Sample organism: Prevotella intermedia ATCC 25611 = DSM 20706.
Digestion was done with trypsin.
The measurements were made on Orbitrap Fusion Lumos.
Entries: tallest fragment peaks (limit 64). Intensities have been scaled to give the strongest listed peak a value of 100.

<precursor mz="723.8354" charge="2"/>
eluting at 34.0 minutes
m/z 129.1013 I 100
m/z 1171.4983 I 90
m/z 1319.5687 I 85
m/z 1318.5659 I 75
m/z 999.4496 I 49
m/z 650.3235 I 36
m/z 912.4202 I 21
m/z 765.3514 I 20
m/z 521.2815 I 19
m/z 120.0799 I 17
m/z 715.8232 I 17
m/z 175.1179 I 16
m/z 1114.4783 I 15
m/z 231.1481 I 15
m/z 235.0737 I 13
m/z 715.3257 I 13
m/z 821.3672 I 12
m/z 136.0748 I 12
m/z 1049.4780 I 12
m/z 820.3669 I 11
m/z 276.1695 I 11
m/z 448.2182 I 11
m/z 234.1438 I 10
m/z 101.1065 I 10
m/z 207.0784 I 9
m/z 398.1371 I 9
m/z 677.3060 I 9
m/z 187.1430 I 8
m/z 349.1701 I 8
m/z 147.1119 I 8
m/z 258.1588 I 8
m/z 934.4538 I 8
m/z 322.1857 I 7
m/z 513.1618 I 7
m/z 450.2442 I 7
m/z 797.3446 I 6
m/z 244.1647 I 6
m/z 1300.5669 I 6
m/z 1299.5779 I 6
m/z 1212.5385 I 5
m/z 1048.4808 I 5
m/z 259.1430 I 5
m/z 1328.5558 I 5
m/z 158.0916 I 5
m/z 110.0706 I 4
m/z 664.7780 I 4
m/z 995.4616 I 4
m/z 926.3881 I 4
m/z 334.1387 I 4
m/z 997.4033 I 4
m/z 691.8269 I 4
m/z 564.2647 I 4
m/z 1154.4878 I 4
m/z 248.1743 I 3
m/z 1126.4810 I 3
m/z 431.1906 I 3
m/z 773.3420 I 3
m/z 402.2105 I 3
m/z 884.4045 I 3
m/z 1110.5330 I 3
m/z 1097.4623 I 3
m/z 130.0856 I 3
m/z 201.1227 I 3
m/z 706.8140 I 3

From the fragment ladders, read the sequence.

In neutral form, the 2+ precursor at m/z 723.8354 has a mass of 1445.656 Da.

Here is the y series, read from the C-terminus and starting from water plus a proton (19.018):
y1 175.1179: +156.1001 = R
y2 322.1857: +147.0678 = F
y3 450.2442: +128.0585 = Q
y4 521.2815: +71.0373 = A
y5 650.3235: +129.0420 = E
y6 765.3514: +115.0279 = D
y7 912.4202: +147.0688 = F
y8 999.4496: +87.0294 = S
y9 1114.4783: +115.0287 = D
y10 1171.4983: +57.0200 = G
y11 1318.5659: +147.0676 = F
Subtract the last y ion from the whole peptide (MH+): 128.10 = K

b series read N-terminus first; origin at a proton (1.007):
b2 276.1695: +275.1622 = possibly F + K (order not shown)
b4 448.2182: +172.0487 = possibly D + G (order not shown)
b? 797.3446: +349.1264 = possibly W + Y (order not shown)
b? 926.3881: +129.0435 = E

We match the spectrum to KFGDSFDEAQFR, calculated mass 1445.658 Da.

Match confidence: confident
Ions assigned: 101.1065: a1, 120.0799: immonium F, 158.0916: y1-NH3, 175.1179: y1, 248.1743: a2, 258.1588: b2-H2O, 259.1430: b2-NH3, 276.1695: b2, 322.1857: y2, 431.1906: b4-NH3, 448.2182: b4, 450.2442: y3, 521.2815: y4, 650.3235: y5, 715.3257: prec-NH3++, 715.8232: prec-NH3++ iso1, 765.3514: y6, 797.3446: b7, 912.4202: y7, 926.3881: b8, 999.4496: y8, 1114.4783: y9, 1171.4983: y10, 1300.5669: y11-H2O, 1318.5659: y11, 1319.5687: y11 iso1